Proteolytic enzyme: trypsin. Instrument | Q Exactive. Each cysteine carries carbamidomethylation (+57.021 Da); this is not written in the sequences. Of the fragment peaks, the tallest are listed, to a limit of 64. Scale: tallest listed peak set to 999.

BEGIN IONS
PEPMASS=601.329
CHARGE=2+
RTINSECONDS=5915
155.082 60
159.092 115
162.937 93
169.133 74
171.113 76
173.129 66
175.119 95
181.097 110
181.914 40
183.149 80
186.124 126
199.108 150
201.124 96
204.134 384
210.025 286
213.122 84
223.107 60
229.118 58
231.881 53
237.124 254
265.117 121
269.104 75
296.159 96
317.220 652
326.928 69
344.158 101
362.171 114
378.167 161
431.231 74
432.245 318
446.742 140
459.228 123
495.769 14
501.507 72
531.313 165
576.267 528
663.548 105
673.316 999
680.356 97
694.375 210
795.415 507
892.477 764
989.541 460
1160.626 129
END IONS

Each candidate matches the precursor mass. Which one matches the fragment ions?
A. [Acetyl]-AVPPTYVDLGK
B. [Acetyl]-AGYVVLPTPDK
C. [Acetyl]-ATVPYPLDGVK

A, peptide [Acetyl]-AVPPTYVDLGK. Ion types: b and y; matched: 9 for A, 0 for B and 1 for C.

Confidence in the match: secure, 99%
Peaks accounted for: {"y2 +GK": 204.134, "y3 +L": 317.220, "y4 +D": 432.245, "y5 +V": 531.313, "y6 +Y": 694.375, "y7 +T": 795.415, "y8 +P": 892.477, "y8++": 446.742, "b2 +[Acetyl]-AV": 213.122, "y2-H2O": 186.124, "int(LG)": 171.113, "int(PT-H2O)": 181.097, "int(PT)": 199.108, "int(DL-CO)": 201.124, "int(DL)": 229.118, "int(TY-CO)": 237.124, "int(TY)": 265.117, "int(PPT)": 296.159, "int(PTY-H2O)": 344.158, "int(PTY)": 362.171, "int(YVD)": 378.167, "int(PTYVD)": 576.267, "int(PPTYVD)": 673.316}